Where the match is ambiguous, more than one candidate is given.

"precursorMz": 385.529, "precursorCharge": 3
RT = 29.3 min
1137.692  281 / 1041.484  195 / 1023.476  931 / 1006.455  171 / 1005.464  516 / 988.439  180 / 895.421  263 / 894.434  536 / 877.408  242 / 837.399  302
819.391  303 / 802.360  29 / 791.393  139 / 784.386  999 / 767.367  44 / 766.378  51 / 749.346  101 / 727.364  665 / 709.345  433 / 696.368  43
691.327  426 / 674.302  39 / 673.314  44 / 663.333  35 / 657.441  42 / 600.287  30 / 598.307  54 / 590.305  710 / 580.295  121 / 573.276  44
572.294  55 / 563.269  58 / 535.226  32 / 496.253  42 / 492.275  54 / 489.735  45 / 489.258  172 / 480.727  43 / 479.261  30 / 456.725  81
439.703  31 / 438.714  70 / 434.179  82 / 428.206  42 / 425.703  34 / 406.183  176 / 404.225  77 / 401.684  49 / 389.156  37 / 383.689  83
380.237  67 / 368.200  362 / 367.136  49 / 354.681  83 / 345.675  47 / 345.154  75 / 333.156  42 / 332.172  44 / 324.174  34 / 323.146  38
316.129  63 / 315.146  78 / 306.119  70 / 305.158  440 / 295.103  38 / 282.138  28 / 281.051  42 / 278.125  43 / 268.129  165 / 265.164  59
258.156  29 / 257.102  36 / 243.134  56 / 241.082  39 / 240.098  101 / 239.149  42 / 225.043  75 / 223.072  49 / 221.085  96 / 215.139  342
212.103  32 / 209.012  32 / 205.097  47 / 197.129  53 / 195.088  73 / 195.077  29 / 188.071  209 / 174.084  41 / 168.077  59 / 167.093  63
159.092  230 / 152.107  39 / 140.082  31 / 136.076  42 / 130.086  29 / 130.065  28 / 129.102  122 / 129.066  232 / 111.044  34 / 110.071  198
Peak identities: {"205.097": "y1+ +W", "333.156": "y2+ +Q", "489.258": "y3+ +R", "590.305": "y4+ +T", "727.364": "y5+ +H", "784.386": "y6+ +G", "456.725": "y7++ +Q", "1041.484": "y8+ +E", "243.134": "b2+ +LE", "315.146": "y2-H2O+", "316.129": "y2-NH3+", "572.294": "y4-H2O+", "573.276": "y4-NH3+", "766.378": "y6-H2O+", "383.689": "y6-H2O++", "894.434": "y7-H2O+", "895.421": "y7-NH3+", "1023.476": "y8-H2O+", "215.139": "a2+", "167.093": "GH-CO internal", "195.088": "GH internal", "258.156": "TR internal", "323.146": "QGH internal", "110.071": "immonium H", "159.092": "immonium W"}
Peptide: LEQGHTRQW (almost certain)
Formula: C50H75N17O15; Calculated mass: 1153.5629 Da; Matched intensity: 44%; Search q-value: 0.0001; Protein: E3 ubiquitin-protein ligase MARCHF6 (MARCHF6, O60337); Species: Homo sapiens

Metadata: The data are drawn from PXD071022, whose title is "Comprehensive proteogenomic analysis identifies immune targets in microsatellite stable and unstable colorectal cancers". Sampled organism(s): Homo sapiens. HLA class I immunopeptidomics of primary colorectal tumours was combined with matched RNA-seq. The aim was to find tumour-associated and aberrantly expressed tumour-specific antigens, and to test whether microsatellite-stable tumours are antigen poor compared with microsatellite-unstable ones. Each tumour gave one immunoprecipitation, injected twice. No protease step here; the peptides were measured undigested. The peptides were measured on Orbitrap Ascend.